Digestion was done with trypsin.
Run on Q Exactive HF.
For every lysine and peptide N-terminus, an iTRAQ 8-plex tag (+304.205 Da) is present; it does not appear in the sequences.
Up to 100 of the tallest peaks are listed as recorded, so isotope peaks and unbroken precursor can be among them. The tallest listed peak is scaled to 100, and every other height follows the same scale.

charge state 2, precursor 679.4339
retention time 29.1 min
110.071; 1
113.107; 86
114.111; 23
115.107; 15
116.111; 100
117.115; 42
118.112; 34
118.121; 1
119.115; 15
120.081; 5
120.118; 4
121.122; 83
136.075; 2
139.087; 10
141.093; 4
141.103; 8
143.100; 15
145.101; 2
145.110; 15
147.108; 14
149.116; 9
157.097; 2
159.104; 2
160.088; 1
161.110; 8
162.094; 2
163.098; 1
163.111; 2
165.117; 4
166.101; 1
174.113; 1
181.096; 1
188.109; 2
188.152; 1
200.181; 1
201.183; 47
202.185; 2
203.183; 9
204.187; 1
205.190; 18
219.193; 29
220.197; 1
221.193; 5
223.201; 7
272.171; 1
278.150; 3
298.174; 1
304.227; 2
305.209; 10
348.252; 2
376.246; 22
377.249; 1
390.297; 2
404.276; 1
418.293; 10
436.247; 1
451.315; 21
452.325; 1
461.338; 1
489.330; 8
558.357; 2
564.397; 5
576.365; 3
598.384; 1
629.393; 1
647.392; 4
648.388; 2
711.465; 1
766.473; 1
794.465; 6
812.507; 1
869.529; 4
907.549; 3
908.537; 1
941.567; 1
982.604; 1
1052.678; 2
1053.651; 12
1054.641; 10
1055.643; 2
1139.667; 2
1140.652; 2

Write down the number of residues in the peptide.
7 residues.

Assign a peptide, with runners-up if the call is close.
ALSAFLK, 0.99

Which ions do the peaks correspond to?
reporter 113.11
reporter 114.11
reporter 115.11
reporter 116.11
reporter 117.12
reporter 118.11
reporter 118.12
reporter 119.12
reporter 120.12
reporter 121.12
tag ion 305.21
a1+ 348.25
b1+ 376.25
b1+ M+1 377.25
y1+ 451.32
a2+ 461.34
b2+ 489.33
b3-H2O+ 558.36
y2+ 564.40
b3+ 576.37
b4-H2O+ 629.39
b4+ 647.39
y3+ 711.47
a5+ 766.47
b5+ 794.47
y5+ 869.53
b6+ 907.55

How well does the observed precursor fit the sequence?
theoretical_mz=679.4368; error=-4.3 ppm.

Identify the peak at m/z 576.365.
The peak at m/z 576.365 is b3+: the first 3 residues (ALS), charge 1+.

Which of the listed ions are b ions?
b1, b2, b3, b4, b5 and b6.